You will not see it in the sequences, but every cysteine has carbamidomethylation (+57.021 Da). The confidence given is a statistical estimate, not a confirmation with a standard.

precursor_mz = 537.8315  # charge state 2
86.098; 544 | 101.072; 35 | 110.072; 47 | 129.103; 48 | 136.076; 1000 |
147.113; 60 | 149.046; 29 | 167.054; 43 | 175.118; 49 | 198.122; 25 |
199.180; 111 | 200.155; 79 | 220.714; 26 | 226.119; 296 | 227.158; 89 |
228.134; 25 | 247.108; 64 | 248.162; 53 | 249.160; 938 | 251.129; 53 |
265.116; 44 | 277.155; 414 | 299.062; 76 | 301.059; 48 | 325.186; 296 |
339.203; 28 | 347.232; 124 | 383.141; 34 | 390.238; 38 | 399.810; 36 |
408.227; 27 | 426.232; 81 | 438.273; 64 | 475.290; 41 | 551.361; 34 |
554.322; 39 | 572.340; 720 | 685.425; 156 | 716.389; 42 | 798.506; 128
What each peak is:
147.113,y1 +K
248.162,y2 +T
347.232,y3 +V
475.290,y4 +Q
572.340,y5 +P
685.425,y6 +L
798.506,y7 +I
277.155,b2 +YI
390.238,b3 +I
129.103,y1-H2O
249.160,a2
198.122,int(PQ-CO)
226.119,int(PQ)
228.134,int(QV)
325.186,int(PQV)
339.203,int(LPQ)
426.232,int(PQVT)
438.273,int(LPQV)
86.098,immonium L/I
101.072,immonium Q
136.076,immonium Y
Match: YIILPQVTK, 99%
Mods: none
Elemental formula: C52H87N11O13
Theoretical neutral mass: 1073.6485 Da
Precursor mass error: -0.0 ppm
Cleavages seen: 7 of 8
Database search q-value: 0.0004
Organism: Streptococcus pneumoniae

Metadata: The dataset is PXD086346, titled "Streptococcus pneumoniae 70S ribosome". Taxonomy: Streptococcus pneumoniae TIGR4. The study checks for ribosomal protein bL27 and its N-terminal processing in purified 70S ribosomes of Streptococcus pneumoniae. Ribosomes from wild-type TIGR4 are compared with those from a TIGR4 mutant lacking the Prp protease, one run each. The sample: strain: TIGR4; material: purified 70S ribosome; extract: in-gel trypsin digest, three gel slices. The protease used was trypsin. These spectra were measured on Q Exactive HF.